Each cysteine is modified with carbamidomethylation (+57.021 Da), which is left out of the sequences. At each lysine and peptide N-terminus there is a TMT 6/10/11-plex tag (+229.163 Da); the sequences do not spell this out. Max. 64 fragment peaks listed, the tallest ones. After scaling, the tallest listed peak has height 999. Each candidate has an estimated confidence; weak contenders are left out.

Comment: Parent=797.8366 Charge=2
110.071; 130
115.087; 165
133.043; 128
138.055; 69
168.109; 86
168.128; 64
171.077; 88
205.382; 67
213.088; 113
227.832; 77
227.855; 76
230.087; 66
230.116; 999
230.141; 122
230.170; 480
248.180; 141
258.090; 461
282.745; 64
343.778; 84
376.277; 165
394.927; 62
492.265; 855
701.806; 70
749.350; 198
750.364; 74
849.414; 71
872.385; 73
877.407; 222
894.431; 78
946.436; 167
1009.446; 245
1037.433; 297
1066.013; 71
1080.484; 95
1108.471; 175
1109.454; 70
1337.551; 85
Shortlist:
1. FDPCQCAPCPN 99%
Formula: C63[13C]4H100N17[15N]O21S3 | Monoisotopic mass: 1593.6577 Da | Bond coverage: 6 of 10 | Protein's organism: Homo sapiens | Measured neutral mass: 1593.659 Da
Ion assignments:
230.116  y2
492.265  b2
230.170  cleaved tag
258.090  int PC
1037.433  b6
1009.446  a6
877.407  b5
749.350  b4
1108.471  b7
133.043  imm. C(cam)
213.088  y2-NH3
1080.484  a7
849.414  a5

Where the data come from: The sample derives from Homo sapiens. Sample details: material: vitreous humor. Protein cleavage by trypsin. MS/MS on Orbitrap Exploris 480, fragmentation by HCD.